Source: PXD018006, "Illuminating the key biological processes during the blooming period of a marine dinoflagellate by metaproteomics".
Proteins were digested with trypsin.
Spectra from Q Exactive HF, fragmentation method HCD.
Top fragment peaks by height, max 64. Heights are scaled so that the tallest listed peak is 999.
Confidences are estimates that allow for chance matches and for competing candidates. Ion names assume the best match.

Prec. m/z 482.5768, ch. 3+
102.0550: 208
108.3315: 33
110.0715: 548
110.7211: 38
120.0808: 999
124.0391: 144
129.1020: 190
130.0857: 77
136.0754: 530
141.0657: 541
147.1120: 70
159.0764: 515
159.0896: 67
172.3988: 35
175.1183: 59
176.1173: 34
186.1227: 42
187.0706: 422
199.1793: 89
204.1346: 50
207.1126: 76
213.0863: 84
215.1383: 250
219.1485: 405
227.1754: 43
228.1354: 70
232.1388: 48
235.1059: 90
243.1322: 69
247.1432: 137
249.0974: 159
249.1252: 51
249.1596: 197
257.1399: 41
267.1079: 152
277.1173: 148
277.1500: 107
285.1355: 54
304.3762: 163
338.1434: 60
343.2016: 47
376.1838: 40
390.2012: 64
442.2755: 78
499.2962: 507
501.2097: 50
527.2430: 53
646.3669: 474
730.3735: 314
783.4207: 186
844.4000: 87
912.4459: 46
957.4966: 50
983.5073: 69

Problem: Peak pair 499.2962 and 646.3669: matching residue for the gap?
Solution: The spacing of 147.0707 matches phenylalanine (F), whose residue mass is 147.0684.

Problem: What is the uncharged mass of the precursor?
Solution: The value is 1444.709 Da, the product of (m/z − 1.00728) and 3.

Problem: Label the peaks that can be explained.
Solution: 102.0550: imm. E, 110.0715: imm. H, 120.0808: imm. F, 136.0754: imm. Y, 159.0764: a2+, 175.1183: y1+, 187.0706: b2+, 207.1126: internal-YA-CO, 215.1383: internal-EI-CO, 232.1388: y2+, 235.1059: internal-YA, 243.1322: internal-EI, 249.0974: internal-EH-H2O, 257.1399: internal-HF-CO, 267.1079: internal-EH, 285.1355: internal-HF, 338.1434: internal-AEH, 442.2755: y4+, 499.2962: y5+, 501.2097: internal-YAEH, 646.3669: y6+, 783.4207: y7+, 983.5073: y9+

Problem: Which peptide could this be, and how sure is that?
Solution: GEIYAEHFGPLGR
Certainty: near certain, 99%
Close rivals: none

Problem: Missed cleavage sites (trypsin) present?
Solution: No missed cleavages.

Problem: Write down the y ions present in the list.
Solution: y1, y2, y4, y5, y6, y7 and y9.